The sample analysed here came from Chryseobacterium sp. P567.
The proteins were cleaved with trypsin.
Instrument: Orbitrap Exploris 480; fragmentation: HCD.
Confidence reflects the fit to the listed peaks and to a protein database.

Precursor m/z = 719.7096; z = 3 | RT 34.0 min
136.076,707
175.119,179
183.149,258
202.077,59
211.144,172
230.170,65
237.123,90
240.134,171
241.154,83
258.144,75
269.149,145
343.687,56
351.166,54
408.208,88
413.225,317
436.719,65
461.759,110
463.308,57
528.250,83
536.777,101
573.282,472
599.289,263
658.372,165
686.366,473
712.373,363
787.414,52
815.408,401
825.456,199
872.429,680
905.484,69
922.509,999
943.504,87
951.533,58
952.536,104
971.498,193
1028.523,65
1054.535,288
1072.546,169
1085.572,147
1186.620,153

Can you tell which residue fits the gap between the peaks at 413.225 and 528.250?
A residue mass of 115.027, that of aspartate (D), matches the observed gap of 115.025.

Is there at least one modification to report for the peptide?
Yes. Modification entry: a TMT 6/10/11-plex tag on the N-terminus.

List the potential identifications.
- (tmt)-DNGGIEGVTYPLLADTHR [99%]

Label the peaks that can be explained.
Imm-Y = 136.076; y1 = 175.119; internal PL-CO = 183.149; internal PL = 211.144; cleaved tag = 230.170; internal GVT-H2O = 240.134; internal GVT = 258.144; y3 = 413.225; y8++ = 461.759; y4 = 528.250; b4 = 573.282; y5 = 599.289; a5 = 658.372; b5 = 686.366; y6 = 712.373; a6 = 787.414; b6 = 815.408; y7 = 825.456; b7 = 872.429; y8-NH3 = 905.484; y8 = 922.509; a8 = 943.504; b8 = 971.498; b9-H2O = 1054.535; b9 = 1072.546; y9 = 1085.572; y10 = 1186.620

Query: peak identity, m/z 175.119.
m/z 175.119 = y1; the last residue (R), charge 1+.

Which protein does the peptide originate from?
Thioredoxin peroxidase (EG352_01650, A0A1Z3VZB8, Chryseobacterium indologenes), residues 92 to 109 (shared; other genes: 3).

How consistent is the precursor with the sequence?
Since the calculated m/z is 719.7094, the error works out to +0.2 ppm.